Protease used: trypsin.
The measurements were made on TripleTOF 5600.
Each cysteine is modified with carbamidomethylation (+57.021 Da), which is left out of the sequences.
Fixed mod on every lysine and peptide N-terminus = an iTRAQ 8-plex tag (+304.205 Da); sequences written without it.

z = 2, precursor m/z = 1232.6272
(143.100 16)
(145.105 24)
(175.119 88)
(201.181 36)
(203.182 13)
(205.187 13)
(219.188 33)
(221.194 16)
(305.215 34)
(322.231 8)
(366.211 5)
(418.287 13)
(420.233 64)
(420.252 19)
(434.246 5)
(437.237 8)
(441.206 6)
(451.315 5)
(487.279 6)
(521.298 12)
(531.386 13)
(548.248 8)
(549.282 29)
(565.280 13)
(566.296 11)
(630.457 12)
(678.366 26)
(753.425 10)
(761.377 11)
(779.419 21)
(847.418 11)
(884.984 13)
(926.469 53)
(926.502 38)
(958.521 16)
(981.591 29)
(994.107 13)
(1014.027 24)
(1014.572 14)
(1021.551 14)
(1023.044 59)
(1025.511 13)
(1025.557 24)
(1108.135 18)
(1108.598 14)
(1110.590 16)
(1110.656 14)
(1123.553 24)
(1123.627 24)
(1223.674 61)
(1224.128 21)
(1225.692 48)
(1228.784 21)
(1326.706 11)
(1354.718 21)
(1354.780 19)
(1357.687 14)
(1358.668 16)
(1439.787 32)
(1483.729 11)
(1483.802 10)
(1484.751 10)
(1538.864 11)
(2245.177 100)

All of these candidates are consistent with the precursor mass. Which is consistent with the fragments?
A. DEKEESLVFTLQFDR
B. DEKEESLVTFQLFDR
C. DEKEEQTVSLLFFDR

A = DEKEESLVFTLQFDR. Totals of matched b and y ions: 17 for A, 15 for B and 9 for C.

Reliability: 99%
Peak annotations: 175.119 is y1 | 305.215 is whole tag | 420.233 is b1 | 548.248 is y4-NH3 | 549.282 is b2 | 565.280 is y4 | 678.366 is y5 | 779.419 is y6 | 884.984 is b10-H2O^2+ | 926.469 is y7 | 958.521 is y13^2+ | 981.591 is b3 | 1014.027 is y14-H2O^2+ | 1014.572 is b12^2+ | 1023.044 is y14^2+ | 1025.557 is y8 | 1223.674 is p-H2O^2+ | 1224.128 is p-NH3^2+ | 1326.706 is b6 | 1354.718 is y11 | 1439.787 is b7 | 1483.729 is y12 | 1538.864 is b8